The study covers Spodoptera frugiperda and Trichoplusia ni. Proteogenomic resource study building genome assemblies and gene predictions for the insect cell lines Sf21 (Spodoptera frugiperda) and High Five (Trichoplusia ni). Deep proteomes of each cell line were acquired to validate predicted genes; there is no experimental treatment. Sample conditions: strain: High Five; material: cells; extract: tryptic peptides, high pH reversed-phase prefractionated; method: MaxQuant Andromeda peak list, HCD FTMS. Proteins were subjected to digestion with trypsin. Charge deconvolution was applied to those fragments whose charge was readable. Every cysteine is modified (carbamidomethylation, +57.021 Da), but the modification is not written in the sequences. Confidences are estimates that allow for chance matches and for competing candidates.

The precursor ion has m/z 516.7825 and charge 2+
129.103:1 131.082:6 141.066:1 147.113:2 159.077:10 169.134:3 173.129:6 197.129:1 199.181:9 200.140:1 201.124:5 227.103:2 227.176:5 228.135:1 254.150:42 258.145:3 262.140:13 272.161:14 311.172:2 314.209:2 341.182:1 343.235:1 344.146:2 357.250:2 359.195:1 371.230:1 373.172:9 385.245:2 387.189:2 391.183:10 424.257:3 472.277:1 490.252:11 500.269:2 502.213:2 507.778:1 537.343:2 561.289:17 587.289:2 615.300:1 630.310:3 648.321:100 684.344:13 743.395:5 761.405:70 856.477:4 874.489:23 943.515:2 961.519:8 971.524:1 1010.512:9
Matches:
* ASLLSAVEDK [99%]
Error: +0.5 ppm; Explained intensity: 89%; Bond coverage: 9 of 9; Neutral mass: 1031.550 Da; Stretches of unproven order: none
Assigned peaks: 147.113: y1, 262.140: y2, 391.183: y3, 490.252: y4, 561.289: y5, 648.321: y6, 761.405: y7, 874.489: y8, 961.519: y9, 159.077: b2, 272.161: b3, 385.245: b4, 472.277: b5, 129.103: y1-H2O, 373.172: y3-H2O, 630.310: y6-H2O, 743.395: y7-H2O, 856.477: y8-H2O, 943.515: y9-H2O, 141.066: b2-H2O, 254.150: b3-H2O, 131.082: a2, 357.250: a4, 507.778: parent-H2O++, 173.129: int. SL-CO, 199.181: int. LL-CO, 201.124: int. SL, 227.176: int. LL, 258.145: int. SAV, 314.209: int. SLL, 344.146: int. VED, 371.230: int. LSAV, 387.189: int. SAVE